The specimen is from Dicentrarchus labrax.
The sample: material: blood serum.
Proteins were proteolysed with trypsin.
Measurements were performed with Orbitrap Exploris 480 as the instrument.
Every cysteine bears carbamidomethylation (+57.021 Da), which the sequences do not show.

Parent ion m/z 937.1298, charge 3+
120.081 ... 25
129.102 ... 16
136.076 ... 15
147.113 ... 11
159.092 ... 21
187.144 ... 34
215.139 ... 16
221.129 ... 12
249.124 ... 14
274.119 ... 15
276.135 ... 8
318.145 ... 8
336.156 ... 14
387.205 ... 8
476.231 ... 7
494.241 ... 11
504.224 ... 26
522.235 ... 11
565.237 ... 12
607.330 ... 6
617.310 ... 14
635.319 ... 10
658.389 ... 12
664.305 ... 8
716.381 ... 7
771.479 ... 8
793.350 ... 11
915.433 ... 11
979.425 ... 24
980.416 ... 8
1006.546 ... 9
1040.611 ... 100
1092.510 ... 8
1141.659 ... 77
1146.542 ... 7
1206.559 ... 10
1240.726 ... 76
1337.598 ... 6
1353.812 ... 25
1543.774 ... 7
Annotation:
  187.144 a2
  120.081 immonium F
  129.102 y1-H2O
  215.139 b2
  136.076 immonium Y
  147.113 y1
  1006.546 y9
  1543.774 y14
Sequences that fit:
#1 TLTSVQDFNLFSSEAYGPAKN[+0.9840]LMFK (possible, 45%)
#2 other (possible, 55%)